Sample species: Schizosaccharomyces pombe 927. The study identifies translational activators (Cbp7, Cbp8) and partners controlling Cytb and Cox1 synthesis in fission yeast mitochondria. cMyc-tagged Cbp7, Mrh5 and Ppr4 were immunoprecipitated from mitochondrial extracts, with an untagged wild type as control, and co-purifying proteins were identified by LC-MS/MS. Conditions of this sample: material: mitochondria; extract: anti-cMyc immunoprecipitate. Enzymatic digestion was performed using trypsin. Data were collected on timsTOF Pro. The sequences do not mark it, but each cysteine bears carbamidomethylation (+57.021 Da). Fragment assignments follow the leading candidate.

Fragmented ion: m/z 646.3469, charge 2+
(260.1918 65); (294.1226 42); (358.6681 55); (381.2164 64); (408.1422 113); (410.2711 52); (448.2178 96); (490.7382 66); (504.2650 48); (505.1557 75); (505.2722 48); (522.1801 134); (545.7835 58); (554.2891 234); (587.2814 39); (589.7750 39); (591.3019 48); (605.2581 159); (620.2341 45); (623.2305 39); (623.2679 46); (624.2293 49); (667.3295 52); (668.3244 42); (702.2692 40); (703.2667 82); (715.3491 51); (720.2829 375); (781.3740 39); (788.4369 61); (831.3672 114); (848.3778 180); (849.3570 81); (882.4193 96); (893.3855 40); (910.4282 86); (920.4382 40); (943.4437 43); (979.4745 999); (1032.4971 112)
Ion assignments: {"y2": 260.1918, "YED internal": 408.1422, "b4": 410.2711, "y4": 504.2650, "NYED internal": 522.1801, "y9^2+": 554.2891, "PTNYE internal": 605.2581, "y5": 667.3295, "PTNYED internal": 720.2829, "y6": 781.3740, "b7": 788.4369, "y7": 882.4193, "y8": 979.4745, "b9": 1032.4971}
Ranked matches:
1. LAKPTNYEDIK, 0.99
Elemental formula: C58H94N14O19 | Theoretical neutral mass: 1290.6820 Da | Mass error: -2.1 ppm | Bond coverage: 7 of 10 | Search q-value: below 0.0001 | Neutral mass: 1290.679 Da